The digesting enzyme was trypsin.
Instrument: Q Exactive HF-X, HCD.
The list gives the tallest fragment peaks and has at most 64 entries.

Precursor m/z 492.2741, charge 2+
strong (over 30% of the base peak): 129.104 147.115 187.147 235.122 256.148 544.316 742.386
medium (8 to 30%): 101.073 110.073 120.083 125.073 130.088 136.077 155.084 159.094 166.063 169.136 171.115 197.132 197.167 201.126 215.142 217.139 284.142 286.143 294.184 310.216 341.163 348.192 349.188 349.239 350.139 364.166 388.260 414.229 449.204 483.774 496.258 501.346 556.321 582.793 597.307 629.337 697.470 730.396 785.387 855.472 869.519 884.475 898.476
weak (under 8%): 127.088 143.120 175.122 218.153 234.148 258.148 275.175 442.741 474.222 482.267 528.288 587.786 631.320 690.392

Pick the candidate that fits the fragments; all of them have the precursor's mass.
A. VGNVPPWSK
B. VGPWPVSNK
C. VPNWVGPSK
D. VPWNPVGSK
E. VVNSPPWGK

B (VGPWPVSNK). Per candidate, the matched b and y ions number 5 for A, 7 for B, 5 for C, 5 for D and 4 for E.

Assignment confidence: near certain, 99%
Matched peaks:
129.104,a2
130.088,y1-NH3
147.115,y1
159.094,immonium W
341.163,int GPW
348.192,y3
414.229,y7(2+)
442.741,y8(2+)
544.316,y5
730.396,y6
884.475,y8
Probably mixed in: IGDPVIIQK (2+), giving b2 171.115, y2 275.175, b3 286.143, y3 388.260, b5 482.267, y4 501.346, y6 697.470, y8 869.519